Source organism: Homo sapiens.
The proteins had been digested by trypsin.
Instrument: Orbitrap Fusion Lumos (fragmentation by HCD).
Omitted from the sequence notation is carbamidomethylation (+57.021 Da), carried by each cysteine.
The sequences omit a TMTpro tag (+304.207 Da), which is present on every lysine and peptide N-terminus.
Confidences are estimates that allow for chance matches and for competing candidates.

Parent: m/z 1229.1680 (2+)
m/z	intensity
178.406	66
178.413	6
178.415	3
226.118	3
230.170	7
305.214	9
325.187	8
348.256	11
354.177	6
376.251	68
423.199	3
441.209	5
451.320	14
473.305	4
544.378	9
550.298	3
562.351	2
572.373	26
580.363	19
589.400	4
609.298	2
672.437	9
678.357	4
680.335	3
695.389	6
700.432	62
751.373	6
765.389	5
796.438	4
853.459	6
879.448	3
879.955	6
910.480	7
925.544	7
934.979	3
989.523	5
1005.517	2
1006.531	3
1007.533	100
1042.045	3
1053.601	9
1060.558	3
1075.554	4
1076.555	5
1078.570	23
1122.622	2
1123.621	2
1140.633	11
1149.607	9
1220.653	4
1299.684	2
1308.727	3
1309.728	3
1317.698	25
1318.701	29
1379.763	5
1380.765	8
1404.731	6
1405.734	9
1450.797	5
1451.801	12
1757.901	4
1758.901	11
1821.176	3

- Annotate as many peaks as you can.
  m/z 226.118: internal-QP
m/z 305.214: whole tag
m/z 325.187: internal-PVQ
m/z 348.256: a1
m/z 354.177: internal-QPQ
m/z 376.251: b1
m/z 441.209: internal-PQQS
m/z 451.320: y1
m/z 473.305: b2
m/z 544.378: a3
m/z 550.298: internal-PVQPQ
m/z 562.351: y2-H2O
m/z 572.373: b3
m/z 580.363: y2
m/z 609.298: internal-PQQSPA
m/z 672.437: a4
m/z 678.357: y3-NH3
m/z 695.389: y3
m/z 700.432: b4
m/z 796.438: y4
m/z 853.459: y5
m/z 879.448: y15 2+
m/z 910.480: y6
m/z 925.544: b6
m/z 989.523: y7-H2O
m/z 1007.533: y7
m/z 1053.601: b7
m/z 1060.558: y8-H2O
m/z 1078.570: y8
m/z 1122.622: b8-H2O
m/z 1123.621: b8-H2O M+1
m/z 1140.633: b8
m/z 1149.607: y9
m/z 1220.653: y10
m/z 1299.684: y11-H2O
m/z 1308.727: b10
m/z 1309.728: b10 M+1
m/z 1317.698: y11
m/z 1318.701: y11 M+1
m/z 1379.763: b11
m/z 1380.765: b11 M+1
m/z 1404.731: y12
m/z 1405.734: y12 M+1
m/z 1450.797: b12
m/z 1757.901: y15

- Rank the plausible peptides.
  APVQPQQSPAAAPGGTDEK (secure, 99%)

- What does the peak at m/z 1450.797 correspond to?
  The peak at m/z 1450.797 is b12: the first 12 residues (APVQPQQSPAAA), charge 1+.

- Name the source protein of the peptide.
  26S proteasome non-ATPase regulatory subunit 2 (PSMD2, Q13200), residues 9 to 27.